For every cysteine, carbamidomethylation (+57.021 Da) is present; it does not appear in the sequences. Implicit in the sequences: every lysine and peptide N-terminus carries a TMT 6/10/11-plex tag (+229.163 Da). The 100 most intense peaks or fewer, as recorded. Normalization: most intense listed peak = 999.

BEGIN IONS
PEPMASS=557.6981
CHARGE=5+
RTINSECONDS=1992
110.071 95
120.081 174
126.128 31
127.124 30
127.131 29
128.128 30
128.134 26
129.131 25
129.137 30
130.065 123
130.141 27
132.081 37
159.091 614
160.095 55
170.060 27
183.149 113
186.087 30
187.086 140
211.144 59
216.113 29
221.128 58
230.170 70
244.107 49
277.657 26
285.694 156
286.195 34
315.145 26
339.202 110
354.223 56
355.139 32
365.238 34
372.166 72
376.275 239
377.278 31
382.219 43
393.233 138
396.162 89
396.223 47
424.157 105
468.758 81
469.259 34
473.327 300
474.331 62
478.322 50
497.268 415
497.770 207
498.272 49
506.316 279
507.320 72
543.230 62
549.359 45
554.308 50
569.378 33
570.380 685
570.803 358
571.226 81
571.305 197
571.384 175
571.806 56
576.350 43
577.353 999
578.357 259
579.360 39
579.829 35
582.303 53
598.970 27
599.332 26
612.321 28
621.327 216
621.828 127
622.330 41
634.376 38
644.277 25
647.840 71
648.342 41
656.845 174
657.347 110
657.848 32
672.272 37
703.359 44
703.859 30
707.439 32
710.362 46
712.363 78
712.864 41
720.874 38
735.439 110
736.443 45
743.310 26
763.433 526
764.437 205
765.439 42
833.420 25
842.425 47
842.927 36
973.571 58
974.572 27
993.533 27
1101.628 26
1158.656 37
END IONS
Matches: {"YIAWPLQGWQATFGGGDHPPK": "99%"}
Modified residues: only the fixed ones | Formula: C127[13C]8H192N30[15N]2O32 | Precursor error: -1.7 ppm | Taxon: Schistosoma japonicum | Measured neutral mass: 2783.454 Da
Ions assigned: {"110.071": "imm. H", "120.081": "imm. F", "126.128": "tag reporter", "127.124": "tag reporter", "127.131": "tag reporter", "128.128": "tag reporter", "128.134": "tag reporter", "129.131": "tag reporter", "129.137": "tag reporter", "130.141": "tag reporter", "159.091": "imm. W", "160.095": "imm. W 13C", "183.149": "internal-PL-CO", "186.087": "internal-QG", "211.144": "internal-PL", "216.113": "internal-GW-CO", "230.170": "whole tag", "244.107": "internal-GW", "285.694": "y(3)++", "286.195": "y(3)++ 13C", "315.145": "internal-WQ", "339.202": "internal-PLQ", "354.223": "y(4)++", "365.238": "a(1)", "372.166": "internal-QGW", "376.275": "y(1)", "377.278": "y(1) 13C", "393.233": "b(1)", "396.223": "internal-PLQG", "468.758": "y(7)++", "469.259": "y(7)++ 13C", "473.327": "y(2)", "474.331": "y(2) 13C", "478.322": "a(2)", "497.268": "y(8)++", "497.770": "y(8)++ 13C", "498.272": "y(8)++ 13C2", "506.316": "b(2)", "507.320": "b(2) 13C", "549.359": "a(3)", "570.380": "y(3)", "570.803": "y(9)++", "571.305": "y(9)++ 13C", "571.806": "y(9)++ 13C2", "577.353": "b(3)", "578.357": "b(3) 13C", "579.360": "b(3) 13C2", "582.303": "internal-PLQGW", "612.321": "y(10)-H2O++", "621.327": "y(10)++", "621.828": "y(10)++ 13C", "622.330": "y(10)++ 13C2", "647.840": "y(11)-H2O++", "648.342": "y(11)-H2O++ 13C", "656.845": "y(11)++", "657.347": "y(11)++ 13C", "657.848": "y(11)++ 13C2", "707.439": "y(4)", "710.362": "internal-PLQGWQ", "712.363": "y(12)-NH3++", "712.864": "y(12)-NH3++ 13C", "720.874": "y(12)++", "735.439": "a(4)", "736.443": "a(4) 13C", "763.433": "b(4)", "764.437": "b(4) 13C", "765.439": "b(4) 13C2", "833.420": "y(14)-H2O++", "842.425": "y(14)++", "842.927": "y(14)++ 13C", "973.571": "b(6)", "974.572": "b(6) 13C", "993.533": "y(8)", "1101.628": "b(7)", "1158.656": "b(8)"}

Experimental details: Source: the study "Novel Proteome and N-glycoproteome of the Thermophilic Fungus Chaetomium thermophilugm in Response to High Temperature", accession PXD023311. organism=Thermochaetoides thermophila. The peptides come from proteins digested with trypsin. MS instrument: Q Exactive Plus | fragmentation: HCD.